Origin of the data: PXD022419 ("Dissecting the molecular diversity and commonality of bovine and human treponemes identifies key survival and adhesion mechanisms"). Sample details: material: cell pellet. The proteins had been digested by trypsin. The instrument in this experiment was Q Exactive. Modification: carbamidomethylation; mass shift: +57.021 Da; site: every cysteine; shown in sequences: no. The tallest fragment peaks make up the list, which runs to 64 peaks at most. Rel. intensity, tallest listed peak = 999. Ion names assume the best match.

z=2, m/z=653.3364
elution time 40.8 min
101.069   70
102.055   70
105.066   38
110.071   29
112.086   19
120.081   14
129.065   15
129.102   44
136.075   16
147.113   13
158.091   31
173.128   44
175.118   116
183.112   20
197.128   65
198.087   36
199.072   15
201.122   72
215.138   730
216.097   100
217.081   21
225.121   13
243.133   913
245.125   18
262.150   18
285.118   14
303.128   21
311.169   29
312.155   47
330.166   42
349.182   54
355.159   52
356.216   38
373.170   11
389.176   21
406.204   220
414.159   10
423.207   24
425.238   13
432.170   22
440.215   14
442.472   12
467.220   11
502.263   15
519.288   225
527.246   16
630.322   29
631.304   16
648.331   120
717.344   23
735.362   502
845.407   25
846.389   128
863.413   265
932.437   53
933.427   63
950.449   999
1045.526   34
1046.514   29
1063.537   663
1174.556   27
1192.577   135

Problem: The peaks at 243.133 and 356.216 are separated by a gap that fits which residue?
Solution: A difference of 113.083 is observed; it matches leucine or isoleucine (L/I), residue mass 113.084.

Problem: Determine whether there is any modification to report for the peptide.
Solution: No reportable modification.

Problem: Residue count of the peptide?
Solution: 12 residues long.

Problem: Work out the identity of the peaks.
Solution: 175.118 y1 +R, 262.150 y2 +S, 349.182 y3 +S, 406.204 y4 +G, 519.288 y5 +L, 648.331 y6 +E, 735.362 y7 +S, 863.413 y8 +Q, 950.449 y9 +S, 1063.537 y10 +I, 1192.577 y11 +E, 243.133 b2 +IE, 356.216 b3 +I, 158.091 y1-NH3, 245.125 y2-NH3, 389.176 y4-NH3, 502.263 y5-NH3, 630.322 y6-H2O, 631.304 y6-NH3, 717.344 y7-H2O, 845.407 y8-H2O, 846.389 y8-NH3, 423.207 y8-H2O^2+, 932.437 y9-H2O, 933.427 y9-NH3, 467.220 y9-NH3^2+, 1045.526 y10-H2O, 1046.514 y10-NH3, 1174.556 y11-H2O, 225.121 b2-H2O, 425.238 b4-H2O, 215.138 a2, 173.128 IS-CO internal, 183.112 IS-H2O internal, 198.087 SQ-H2O internal, 199.072 SE-H2O internal, 201.122 IS internal, 216.097 SQ internal, 217.081 SE internal, 285.118 SQS-H2O internal, 303.128 SQS internal, 312.155 EIS-H2O internal, 330.166 EIS internal, 432.170 SQSE internal, 101.069 immonium Q, 102.055 immonium E, 112.086 immonium R-NH3

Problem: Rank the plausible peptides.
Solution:
1. IEISQSELGSSR | 0.99

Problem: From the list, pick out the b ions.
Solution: b2 and b3.